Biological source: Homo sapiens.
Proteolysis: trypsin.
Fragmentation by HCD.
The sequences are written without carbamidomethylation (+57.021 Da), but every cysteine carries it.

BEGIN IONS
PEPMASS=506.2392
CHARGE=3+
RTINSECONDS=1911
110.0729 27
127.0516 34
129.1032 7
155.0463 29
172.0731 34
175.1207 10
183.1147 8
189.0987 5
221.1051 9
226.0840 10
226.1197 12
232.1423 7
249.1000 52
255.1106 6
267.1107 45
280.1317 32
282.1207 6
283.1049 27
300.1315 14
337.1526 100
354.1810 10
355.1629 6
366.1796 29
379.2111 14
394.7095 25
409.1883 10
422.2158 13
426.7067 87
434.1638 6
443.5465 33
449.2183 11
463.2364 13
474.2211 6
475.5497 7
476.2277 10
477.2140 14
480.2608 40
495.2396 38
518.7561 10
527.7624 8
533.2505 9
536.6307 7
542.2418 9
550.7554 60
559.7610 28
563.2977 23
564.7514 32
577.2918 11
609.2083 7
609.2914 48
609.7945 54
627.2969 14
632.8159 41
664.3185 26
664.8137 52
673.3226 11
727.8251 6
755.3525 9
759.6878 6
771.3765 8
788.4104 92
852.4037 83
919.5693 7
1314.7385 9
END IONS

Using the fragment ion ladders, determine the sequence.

Precursor (3+) at m/z 506.2392: neutral mass 1515.696 Da.

y ions: C-terminus first, starting mass water plus a proton (19.018):
y1 175.1207: +156.1029 = R
y2 232.1423: +57.0216 = G
y3 379.2111: +147.0688 = F
y4 480.2608: +101.0497 = T
y5 627.2969: +147.0361 = M(+15.99)
y6 755.3525: +128.0556 = Q
y7 852.4037: +97.0512 = P
Step from the final y ion to the whole peptide (MH+): 664.30 = an unresolved gap

b ladder as read from the N-terminus, with a proton (1.007) as the base:
b2 172.0731: +171.0658 = tentatively G + N, order unknown
b3 300.1315: +128.0584 = Q

Joining the ladders at b 300.1315 and y 852.4037: 365.18 = an unresolved gap

Sequence with mass gaps: [gap 171.0658]Q[gap 365.18]PQM[Oxidation]TFGR.

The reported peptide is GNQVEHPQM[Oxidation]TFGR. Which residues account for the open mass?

Gap 171.0658 -> GN (171.064)
Gap 365.18 -> VEH (365.170)
Its calculated mass is 1515.689 Da, and the precursor gives 1515.696.

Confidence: 0.99
Fragment annotation: 788.4104 y(7)-CH4SO | 426.7067 y(7)^2 | 852.4037 y(7) | 550.7554 y(9)-H2O^2 | 609.7945 y(10)^2 M+1 | 664.8137 y(11)-NH3^2 | 249.1000 EH-H2O internal | 609.2914 y(10)^2 | 267.1107 EH internal | 480.2608 y(4) | 495.2396 y(8)^2 | 172.0731 b(2) | 155.0463 b(2)-NH3 | 366.1796 VEH internal | 559.7610 y(9)^2 | 110.0729 H immonium | 283.1049 b(3)-NH3 | 664.3185 y(11)-H2O^2 | 394.7095 y(7)-CH4SO^2 | 563.2977 y(5)-CH4SO | 300.1315 b(3) | 627.2969 y(5) | 379.2111 y(3) | 463.2364 y(4)-NH3 | 226.1197 PQ internal | 673.3226 y(11)^2 | 577.2918 y(10)-CH4SO^2 | 449.2183 y(11)^3 | 175.1207 y(1) | 755.3525 y(6) | 527.7624 y(9)-CH4SO^2 | 232.1423 y(2) | 282.1207 b(3)-H2O